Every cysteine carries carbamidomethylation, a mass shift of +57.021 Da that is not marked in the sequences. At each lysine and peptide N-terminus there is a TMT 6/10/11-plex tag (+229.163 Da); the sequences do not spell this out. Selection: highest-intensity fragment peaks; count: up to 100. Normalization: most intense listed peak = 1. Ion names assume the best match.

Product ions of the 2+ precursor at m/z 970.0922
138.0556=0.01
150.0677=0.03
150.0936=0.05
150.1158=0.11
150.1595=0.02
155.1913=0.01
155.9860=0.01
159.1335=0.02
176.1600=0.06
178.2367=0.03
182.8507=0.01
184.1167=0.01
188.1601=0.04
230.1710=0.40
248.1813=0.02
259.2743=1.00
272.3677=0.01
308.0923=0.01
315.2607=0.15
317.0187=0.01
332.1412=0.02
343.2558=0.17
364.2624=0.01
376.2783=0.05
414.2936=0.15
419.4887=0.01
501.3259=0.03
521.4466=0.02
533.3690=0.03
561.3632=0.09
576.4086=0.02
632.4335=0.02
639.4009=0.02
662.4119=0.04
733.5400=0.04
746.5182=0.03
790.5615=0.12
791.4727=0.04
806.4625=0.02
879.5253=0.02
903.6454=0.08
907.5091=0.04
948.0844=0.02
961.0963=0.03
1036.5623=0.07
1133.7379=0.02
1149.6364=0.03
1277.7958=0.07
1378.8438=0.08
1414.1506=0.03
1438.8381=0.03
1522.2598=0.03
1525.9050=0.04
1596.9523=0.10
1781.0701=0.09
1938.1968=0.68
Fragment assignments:
| m/z | ion |
|---|---|
| 376.2783 | y1 |
| 733.5400 | y2 |
| 790.5615 | y3 |
| 903.6454 | y4 |
| 1133.7379 | y6 |
| 1277.7958 | y8 |
| 639.4009 | y8^2 |
| 1378.8438 | y9 |
| 1525.9050 | y10 |
| 1596.9523 | y11 |
| 343.2558 | b1 |
| 414.2936 | b2 |
| 561.3632 | b3 |
| 662.4119 | b4 |
| 806.4625 | b6 |
| 907.5091 | b7 |
| 1036.5623 | b8 |
| 1149.6364 | b9 |
| 315.2607 | a1 |
| 533.3690 | a3 |
| 879.5253 | a7 |
| 961.0963 | precursor-H2O^2 |
| 230.1710 | whole tag |
Peptide: IAFTGSTEIGKK
Certainty: firm
Monoisotopic mass: 1938.1758 Da; Precursor mass error: -3.1 ppm; Intensity explained: 42%; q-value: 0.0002; Organism: Bacillus subtilis; Precursor neutral mass: 1938.170 Da; Order not shown by the fragments: G5-S6

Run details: The sample is from Bacillus subtilis PY79. Recorded for this sample: strain: PY79; material: mature spores; extract: high pH reversed-phase peptide fraction; fraction: 7. The proteins had been digested by trypsin. What were the spectra measured on? Orbitrap Fusion.